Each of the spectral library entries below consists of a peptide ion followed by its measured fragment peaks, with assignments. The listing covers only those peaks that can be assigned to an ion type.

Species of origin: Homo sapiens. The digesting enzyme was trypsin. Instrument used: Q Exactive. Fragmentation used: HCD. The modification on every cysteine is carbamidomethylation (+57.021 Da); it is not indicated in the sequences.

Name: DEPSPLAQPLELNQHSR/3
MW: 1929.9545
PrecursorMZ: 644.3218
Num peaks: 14
110.072 250 immonium H
175.121 169 y1
217.083 355 a2
245.080 223 b2
282.184 183 int PLA
547.290 342 y9++
594.331 190 int PSPLAQ
602.818 186 y10-NH3++
641.315 137 y5
751.911 293 y13++
754.406 206 y6
883.437 235 y7
1093.580 999 y9
1221.646 147 y10
Assignment confidence: 90%

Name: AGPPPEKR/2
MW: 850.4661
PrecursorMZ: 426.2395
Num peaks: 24
70.066 999 immonium P
84.081 37 immonium K-NH3
101.072 40 a2
112.087 12 immonium R-NH3
127.087 150 int GP-CO
129.066 65 b2
155.082 95 int GP
167.118 21 int PP-CO
175.119 125 y1
195.114 27 int PP
226.119 39 b3
252.135 16 int GPP
265.159 41 y4++
286.187 10 y2-NH3
303.214 103 y2
313.685 319 y5++
362.211 158 y6++
390.721 49 y7++
452.254 20 int PPEK
512.285 12 y4-NH3
529.310 165 y4
609.338 18 y5-NH3
626.363 270 y5
723.414 17 y6
Assignment confidence: 99%